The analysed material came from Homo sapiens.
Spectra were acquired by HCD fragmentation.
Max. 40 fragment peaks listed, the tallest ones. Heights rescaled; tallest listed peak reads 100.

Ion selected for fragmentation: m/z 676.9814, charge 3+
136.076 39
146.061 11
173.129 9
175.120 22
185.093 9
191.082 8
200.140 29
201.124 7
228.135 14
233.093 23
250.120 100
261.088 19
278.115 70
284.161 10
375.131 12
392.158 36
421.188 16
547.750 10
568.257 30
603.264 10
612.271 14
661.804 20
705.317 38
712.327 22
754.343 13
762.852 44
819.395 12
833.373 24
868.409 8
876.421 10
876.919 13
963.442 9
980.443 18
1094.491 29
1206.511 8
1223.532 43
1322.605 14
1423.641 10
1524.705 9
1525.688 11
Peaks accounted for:
ion	m/z
Imm-Y	136.076
internal-TV-CO	173.129
y(1)	175.120
internal-NI-CO	200.140
internal-TV	201.124
internal-NI	228.135
a(2)	250.120
b(2)-NH3	261.088
b(2)	278.115
b(3)-NH3	375.131
b(3)	392.158
y(3)	421.188
y(8)(2+)	547.750
y(4)	568.257
y(9)-H2O(2+)	603.264
y(9)(2+)	612.271
y(10)(2+)	661.804
y(5)	705.317
y(11)(2+)	712.327
y(12)-NH3(2+)	754.343
y(12)(2+)	762.852
y(13)(2+)	819.395
y(6)	833.373
y(14)(2+)	876.421
y(14)(2+) isotope	876.919
y(7)	980.443
y(8)	1094.491
y(9)-NH3	1206.511
y(9)	1223.532
y(10)	1322.605
y(11)	1423.641
y(12)	1524.705
Match: NYNITTVENFQHFMDR
Estimated confidence: very strong, 99%
Lower-ranked matches: -
PTMs: none
Formula: C89H129N25O28S
Theoretical neutral mass: 2027.9160 Da
Mass error: +3.2 ppm
Bond coverage: 13 of 15
Protein match: Ubiquitin-like modifier-activating enzyme 5 (UBA5, Q9GZZ9)
Order not fixed by the main ion series: N1-Y2, M14-D15